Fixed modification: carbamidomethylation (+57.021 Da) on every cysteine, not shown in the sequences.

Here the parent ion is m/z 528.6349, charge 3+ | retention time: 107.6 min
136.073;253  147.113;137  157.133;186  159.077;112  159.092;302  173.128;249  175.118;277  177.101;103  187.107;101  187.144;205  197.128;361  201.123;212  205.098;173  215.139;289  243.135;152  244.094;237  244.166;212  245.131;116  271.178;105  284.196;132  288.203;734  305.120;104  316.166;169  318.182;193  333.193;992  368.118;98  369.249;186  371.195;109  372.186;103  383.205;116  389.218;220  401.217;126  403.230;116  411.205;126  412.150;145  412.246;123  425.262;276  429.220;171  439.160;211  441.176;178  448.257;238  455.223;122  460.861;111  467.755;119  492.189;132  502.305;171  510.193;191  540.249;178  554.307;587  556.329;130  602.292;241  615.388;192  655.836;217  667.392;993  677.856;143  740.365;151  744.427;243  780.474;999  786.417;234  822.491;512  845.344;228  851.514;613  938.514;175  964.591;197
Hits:
- QSTVGFLALLEHLR (very strong)
Modifications: none
Chemical formula: C72H118N20O20
Monoisotopic mass: 1582.8831 Da
Precursor mass error: -0.2 ppm
Source protein: Ubiquitin carboxyl-terminal hydrolase MINDY (g.11964, A0A1B6G384)
Measured neutral mass: 1582.883 Da
Residues the ladder does not order: Q1-G5
Ion assignments:
780.47  y6
667.39  y5
288.20  y2
851.51  y7
554.31  y4
175.12  y1
425.26  y3
602.29  b6-H2O
786.42  b8-H2O
389.22  internal GFLA
964.59  y8
318.18  internal GFL
556.33  y9^2
455.22  b5-H2O
271.18  y2-NH3

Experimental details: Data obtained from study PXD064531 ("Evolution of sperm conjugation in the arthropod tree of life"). Sample conditions: organism: Cuerna striata; material: spermatostyles (pooled from several males); extract: SDS-PAGE gel slice, in-gel tryptic digest; fraction: gel slice 4. Digestion: trypsin. Instrument of acquisition: Orbitrap Fusion Lumos.